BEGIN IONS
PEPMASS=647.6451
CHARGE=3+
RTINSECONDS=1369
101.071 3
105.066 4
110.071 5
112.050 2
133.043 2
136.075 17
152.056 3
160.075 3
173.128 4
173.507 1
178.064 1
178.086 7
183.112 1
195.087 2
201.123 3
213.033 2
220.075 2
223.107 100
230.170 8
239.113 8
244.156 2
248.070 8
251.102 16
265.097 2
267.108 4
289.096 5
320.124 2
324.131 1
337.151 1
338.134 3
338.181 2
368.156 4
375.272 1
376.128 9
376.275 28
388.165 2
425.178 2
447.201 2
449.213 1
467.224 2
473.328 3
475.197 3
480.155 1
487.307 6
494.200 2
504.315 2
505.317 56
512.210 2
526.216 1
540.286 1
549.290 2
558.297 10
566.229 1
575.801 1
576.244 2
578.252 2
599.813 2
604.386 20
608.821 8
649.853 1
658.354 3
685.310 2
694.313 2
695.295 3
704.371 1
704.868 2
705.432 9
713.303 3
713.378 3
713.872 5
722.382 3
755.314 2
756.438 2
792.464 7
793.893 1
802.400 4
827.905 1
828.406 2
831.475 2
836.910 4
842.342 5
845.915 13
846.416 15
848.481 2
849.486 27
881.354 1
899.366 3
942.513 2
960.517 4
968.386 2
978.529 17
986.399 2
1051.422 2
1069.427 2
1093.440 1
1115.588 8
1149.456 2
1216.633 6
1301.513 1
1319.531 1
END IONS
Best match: SYSC(cam)QVTHEGSTVEK(tmt)
Certainty: 99%
Other contenders: none found
Modifications: carbamidomethylation on C4 and a TMT 6/10/11-plex tag on K15
Theoretical neutral mass: 1939.9148 Da
Cleavages seen: 13 of 14
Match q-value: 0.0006
Residues whose order the peaks leave open: S1-Y2
Annotation: y1 (376.28), y2 (505.32), y3 (604.39), y4 (705.43), y5 (792.46), y6 (849.49), y7 (978.53), y8 (1115.59), y8++ (558.30), y9 (1216.63), y9++ (608.82), y10++ (658.35), y11++ (722.38), y12++ (802.40), y13++ (845.92), b2 (251.10), b3 (338.13), b10 (1149.46), y2-H2O (487.31), y2-H2O++ (244.16), y6-H2O (831.48), y7-H2O (960.52), y8-H2O++ (549.29), y9-H2O++ (599.81), y11-H2O++ (713.38), y11-NH3++ (713.87), y12-NH3++ (793.89), y13-H2O++ (836.91), b3-H2O (320.12), b4-H2O (480.16), b10-H2O++ (566.23), b12-H2O (1319.53), a2 (223.11), VT-CO internal (173.13), VT-H2O internal (183.11), VT internal (201.12), SC(cam)-CO internal (220.08), TH internal (239.11), SC(cam) internal (248.07), HE internal (267.11), C(cam)Q internal (289.10), HEG internal (324.13), VTH internal (338.18), THE internal (368.16), SC(cam)Q internal (376.13), C(cam)QV internal (388.17), THEG internal (425.18), VTHE internal (467.22), SC(cam)QV internal (475.20), imm Q (101.07), imm H (110.07), imm C(cam) (133.04), imm Y (136.08), cleaved tag (230.17), y13++ M+1 (846.42)

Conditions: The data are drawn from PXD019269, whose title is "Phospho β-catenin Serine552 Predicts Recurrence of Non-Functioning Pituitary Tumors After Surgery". The origin of the sample is Homo sapiens. Recorded for this sample: material: pituitary tumour tissue; clinical group: non-functioning pituitary tumour; extract: TiO2 phosphopeptide enrichment; tmt channels: non-invasive/non-recurrent (126), invasive (127, 129), recurrent (130); fraction: bRPLC fraction 3. Cleavage enzyme: trypsin. The peptide ions were fragmented by HCD; the mass spectrometer was LTQ Orbitrap.